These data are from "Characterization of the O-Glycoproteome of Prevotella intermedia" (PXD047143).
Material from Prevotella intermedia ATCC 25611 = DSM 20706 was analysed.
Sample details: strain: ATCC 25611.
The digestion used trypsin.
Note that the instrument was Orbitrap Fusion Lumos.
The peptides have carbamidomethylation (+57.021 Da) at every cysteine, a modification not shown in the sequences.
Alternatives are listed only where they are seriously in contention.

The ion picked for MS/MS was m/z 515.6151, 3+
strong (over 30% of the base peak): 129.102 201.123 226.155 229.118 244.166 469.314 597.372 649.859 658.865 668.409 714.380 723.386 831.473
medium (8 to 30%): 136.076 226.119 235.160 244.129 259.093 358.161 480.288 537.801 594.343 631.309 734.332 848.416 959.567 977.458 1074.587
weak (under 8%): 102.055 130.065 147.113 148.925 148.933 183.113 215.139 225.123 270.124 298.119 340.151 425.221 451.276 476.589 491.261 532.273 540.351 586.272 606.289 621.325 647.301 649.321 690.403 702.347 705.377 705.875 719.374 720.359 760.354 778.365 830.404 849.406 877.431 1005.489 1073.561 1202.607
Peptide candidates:
1. VEELDKYAGAPKPK, 0.99
Mods: none | Elemental formula: C70H113N17O22 | Theoretical neutral mass: 1543.8246 Da | Mass error: -0.7 ppm | Backbone bonds with an ion: 12 of 13 | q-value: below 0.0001 | Observed mass: 1543.823 Da | Residues whose order the peaks leave open: P11-K12
What each peak is: {"a2+": 201.123, "y12++": 658.865, "y13++": 723.386, "y2+": 244.166, "b2+": 229.118, "y6+": 597.372, "y7+": 668.409, "y2-H2O+": 226.155, "y8+": 831.473, "y4+": 469.314, "y12-H2O++": 649.859, "y1-H2O+": 129.102, "y11++": 594.343, "b3+": 358.161, "immonium Y": 136.076, "DK internal": 244.129, "y9++": 480.288, "y10++": 537.801, "y10+": 1074.587, "GAP internal": 226.119, "EE internal": 259.093, "y4++": 235.160, "y9+": 959.567, "immonium E": 102.055, "y1+": 147.113, "y5+": 540.351, "b7+": 877.431, "b5+": 586.272, "b3-H2O+": 340.151, "b9+": 1005.489}